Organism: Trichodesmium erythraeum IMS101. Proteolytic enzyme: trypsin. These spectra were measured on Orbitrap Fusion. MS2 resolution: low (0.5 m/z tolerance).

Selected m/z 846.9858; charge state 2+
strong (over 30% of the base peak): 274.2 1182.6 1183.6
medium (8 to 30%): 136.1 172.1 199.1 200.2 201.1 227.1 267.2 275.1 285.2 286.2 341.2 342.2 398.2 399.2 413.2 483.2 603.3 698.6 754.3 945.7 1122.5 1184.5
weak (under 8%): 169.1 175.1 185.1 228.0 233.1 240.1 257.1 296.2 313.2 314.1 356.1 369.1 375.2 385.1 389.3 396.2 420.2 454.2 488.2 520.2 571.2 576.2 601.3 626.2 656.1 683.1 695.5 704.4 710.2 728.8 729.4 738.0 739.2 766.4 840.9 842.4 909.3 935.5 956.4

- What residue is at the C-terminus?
  Residue: arginine (R).

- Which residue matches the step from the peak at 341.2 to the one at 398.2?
  Spacing 57.0 -> glycine (G), residue mass 57.0.

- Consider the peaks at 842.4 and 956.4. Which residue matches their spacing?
  The gap amounts to 114.0; the matching residue is asparagine (N) at residue mass 114.0.

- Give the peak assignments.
  m/z 175.1: y1
m/z 274.2: y2
m/z 389.3: y3
m/z 488.2: y4
m/z 601.3: y5
m/z 729.4: y6
m/z 842.4: y7
m/z 956.4: y8
m/z 1182.6: y10
m/z 227.1: b2
m/z 341.2: b3
m/z 398.2: b4
m/z 257.1: y2-NH3
m/z 199.1: a2
m/z 313.2: a3
m/z 483.2: a5
m/z 399.2: b4 iso1

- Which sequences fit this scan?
  LINGIPENLQLVDVR
Estimated confidence: 99%
Other candidates: -